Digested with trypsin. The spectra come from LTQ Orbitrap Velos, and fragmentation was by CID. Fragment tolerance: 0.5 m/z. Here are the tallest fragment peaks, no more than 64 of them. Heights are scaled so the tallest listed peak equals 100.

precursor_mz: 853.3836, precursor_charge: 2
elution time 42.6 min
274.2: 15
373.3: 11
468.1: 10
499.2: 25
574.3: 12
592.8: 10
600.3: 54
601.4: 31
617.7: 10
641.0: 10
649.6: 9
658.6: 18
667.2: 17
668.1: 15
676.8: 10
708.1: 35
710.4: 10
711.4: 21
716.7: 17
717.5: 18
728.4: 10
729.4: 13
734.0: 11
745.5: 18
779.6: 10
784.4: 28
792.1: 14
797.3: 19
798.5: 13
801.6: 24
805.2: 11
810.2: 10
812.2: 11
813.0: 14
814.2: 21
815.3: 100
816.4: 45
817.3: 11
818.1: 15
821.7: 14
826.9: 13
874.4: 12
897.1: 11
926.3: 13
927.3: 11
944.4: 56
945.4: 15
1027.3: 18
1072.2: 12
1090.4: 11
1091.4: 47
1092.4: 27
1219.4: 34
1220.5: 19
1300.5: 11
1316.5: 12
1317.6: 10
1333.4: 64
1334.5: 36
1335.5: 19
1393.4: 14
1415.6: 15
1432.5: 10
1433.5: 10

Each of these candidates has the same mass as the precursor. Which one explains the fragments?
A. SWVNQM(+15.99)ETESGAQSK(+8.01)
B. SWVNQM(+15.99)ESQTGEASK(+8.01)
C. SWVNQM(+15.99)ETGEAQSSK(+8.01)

B. A count of matched b and y ions gives 11 for A, 15 for B and 11 for C.

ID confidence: 0.99
Assignments: y8+ at 815.3; y12+ at 1333.4; y9+ at 944.4; y6+ at 600.3; y10+ at 1091.4; y8+ M+1 at 816.4; y12+ M+1 at 1334.5; y11+ at 1219.4; y10+ M+1 at 1092.4; y5+ at 499.2; y8-H2O+ at 797.3; y11+ M+1 at 1220.5; y13++ at 716.7; y9+ M+1 at 945.4; y13-NH3+ at 1415.6; b12+ at 1393.4; b7-NH3+ at 874.4; y12-NH3+ at 1316.5; y13+ at 1432.5; y12-NH3+ M+1 at 1317.6; y7+ at 728.4; y13+ M+1 at 1433.5